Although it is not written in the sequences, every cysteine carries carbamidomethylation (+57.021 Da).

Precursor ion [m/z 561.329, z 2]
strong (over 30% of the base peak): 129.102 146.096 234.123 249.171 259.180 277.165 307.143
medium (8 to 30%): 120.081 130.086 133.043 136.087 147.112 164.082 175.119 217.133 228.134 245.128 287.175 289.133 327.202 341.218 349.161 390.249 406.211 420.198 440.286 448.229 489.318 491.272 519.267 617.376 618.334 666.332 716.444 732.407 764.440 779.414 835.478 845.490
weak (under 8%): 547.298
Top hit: (+26)-LHIVQVVCK - strong, 85%; something else - very weak, 15%
Modifications: an acetaldehyde adduct on the N-terminus
Share of listed intensity explained: 50%
Bonds covered: 7 of 8
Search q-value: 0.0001
Source protein: Chloride intracellular channel protein 1 (CLIC1, O00299)
Observed mass: 1120.643 Da
Order taken from the database: L1-H2
Ions assigned: y1 at 147.112 | y2 at 307.143 | y3 at 406.211 | y6 at 732.407 | y7 at 845.490 | b2 at 277.165 | b3 at 390.249 | b4 at 489.318 | b5 at 617.376 | b6 at 716.444 | y1-18 at 129.102 | y1-17 at 130.086 | y2-18 at 289.133 | a2 at 249.171 | internal VQV at 327.202 | internal IVQ at 341.218 | internal IVQV at 440.286 | imm. C(cam) at 133.043

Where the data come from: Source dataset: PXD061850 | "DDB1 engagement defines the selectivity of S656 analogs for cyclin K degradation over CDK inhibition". Species sampled: Homo sapiens. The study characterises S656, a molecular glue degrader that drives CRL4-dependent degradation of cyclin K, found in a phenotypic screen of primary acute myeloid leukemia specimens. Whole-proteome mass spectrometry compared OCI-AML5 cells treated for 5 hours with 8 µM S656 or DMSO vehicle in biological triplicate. Recorded for this sample: strain: OCI-AML5; material: cells. Digestion of the proteins employed trypsin. Instrument: Q Exactive HF, HCD.